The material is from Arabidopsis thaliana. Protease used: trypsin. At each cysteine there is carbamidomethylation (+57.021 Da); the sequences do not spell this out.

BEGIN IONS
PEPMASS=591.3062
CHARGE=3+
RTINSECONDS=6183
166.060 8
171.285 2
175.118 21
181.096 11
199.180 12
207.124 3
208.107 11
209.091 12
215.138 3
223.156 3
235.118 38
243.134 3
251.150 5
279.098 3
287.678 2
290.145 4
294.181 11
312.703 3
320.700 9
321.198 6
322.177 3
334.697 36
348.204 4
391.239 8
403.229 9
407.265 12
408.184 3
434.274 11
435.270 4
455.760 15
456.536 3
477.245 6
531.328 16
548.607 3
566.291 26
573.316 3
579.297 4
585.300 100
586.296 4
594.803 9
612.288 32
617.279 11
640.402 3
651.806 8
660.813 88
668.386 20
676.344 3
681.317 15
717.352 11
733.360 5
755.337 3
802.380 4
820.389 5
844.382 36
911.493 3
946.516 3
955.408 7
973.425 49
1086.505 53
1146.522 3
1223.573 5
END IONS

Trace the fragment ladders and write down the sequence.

The precursor ion (m/z 591.3062, charge 3+) has a neutral mass of 1770.897 Da.

Reading from the C-terminal end, the y series starts at water plus a proton (19.018):
y1 175.118: +156.100 = R
y2 290.145: +115.027 = D
y3 403.229: +113.084 = L/I
y4 566.291: +163.062 = Y
y5 681.317: +115.026 = D
y6 844.382: +163.065 = Y
y7 973.425: +129.043 = E
y8 1086.505: +113.080 = L/I
y9 1223.573: +137.068 = H
Subtract the last y ion from the whole peptide (MH+): 548.33 = an unresolved gap

The steps fix <548.33>HLEYDYLDR, where a mass stands for residues that they leave open. L stands for leucine or isoleucine, which have the same mass.

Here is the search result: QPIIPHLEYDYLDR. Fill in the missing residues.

QPIIP accounts for the 548.33 gap (calc. 548.332).
Peptide mass: 1770.894 Da (calculated).

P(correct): 99%
Fragment matches: 175.118: y1 | 290.145: y2 | 403.229: y3 | 566.291: y4 | 681.317: y5 | 844.382: y6 | 973.425: y7 | 1086.505: y8 | 1223.573: y9 | 612.288: y9 2+ | 660.813: y10 2+ | 717.352: y11 2+ | 955.408: y7-H2O | 651.806: y10-H2O 2+ | 208.107: b2-H2O | 209.091: b2-NH3 | 322.177: b3-NH3 | 434.274: b4-H2O | 531.328: b5-H2O | 668.386: b6-H2O | 334.697: b6-H2O 2+ | 391.239: b7-H2O 2+ | 911.493: b8-NH3 | 455.760: b8-H2O 2+ | 594.803: b10-H2O 2+ | 585.300: prec-H2O 3+ | 207.124: internal PH-CO | 215.138: internal LE-CO | 223.156: internal HL-CO | 235.118: internal PH | 243.134: internal LE | 251.150: internal HL | 279.098: internal YD | 348.204: internal IPH | 477.245: internal PHLE | 755.337: internal PHLEYD